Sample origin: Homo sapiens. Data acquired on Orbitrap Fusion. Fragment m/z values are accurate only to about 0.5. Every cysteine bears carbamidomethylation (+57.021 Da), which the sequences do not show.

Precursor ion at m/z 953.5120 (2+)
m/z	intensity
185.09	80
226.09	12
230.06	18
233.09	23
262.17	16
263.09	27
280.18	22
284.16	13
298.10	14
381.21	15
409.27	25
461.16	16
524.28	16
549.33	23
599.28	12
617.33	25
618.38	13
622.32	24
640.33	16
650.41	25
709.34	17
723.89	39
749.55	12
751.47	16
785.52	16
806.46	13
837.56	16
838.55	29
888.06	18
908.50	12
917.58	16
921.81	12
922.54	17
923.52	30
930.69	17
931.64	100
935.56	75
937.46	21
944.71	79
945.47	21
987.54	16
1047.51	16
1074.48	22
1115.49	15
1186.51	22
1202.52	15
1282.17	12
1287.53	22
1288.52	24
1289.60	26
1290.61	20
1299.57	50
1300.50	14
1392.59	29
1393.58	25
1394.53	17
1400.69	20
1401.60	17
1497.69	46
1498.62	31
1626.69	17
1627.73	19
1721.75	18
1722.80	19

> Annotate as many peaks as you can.
ion	m/z
y1+	185.09
y5+	617.33
y8+	987.54
y9+	1115.49
y10+	1186.51
y11+	1287.53
y12+	1400.69
y13+	1497.69
y13++	749.55
y14+	1626.69
b2+	280.18
b3+	409.27
b9+	1047.51
b9++	524.28
b11+	1289.60
b15+	1721.75
y5-H2O+	599.28
y9-H2O++	549.33
y15-H2O++	888.06
b2-H2O+	262.17
b2-NH3+	263.09
a3+	381.21
parent-H2O++	944.71
y5+ iso1	618.38
b11+ iso1	1290.61
y12+ iso1	1401.60
y13+ iso1	1498.62
y14+ iso1	1627.73
b15+ iso1	1722.80

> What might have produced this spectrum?
  IR[Label:13C(6)15N(4)]EPLTAQQLETTTER[Label:13C(6)15N(4)] 99%

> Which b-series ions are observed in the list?
b2, b3, b9, b11 and b15.

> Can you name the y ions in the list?
y1, y5, y8, y9, y10, y11, y12, y13 and y14.

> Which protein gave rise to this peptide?
Coiled-coil and C2 domain-containing protein 1A (CC2D1A, Q6P1N0), residues 790 to 805.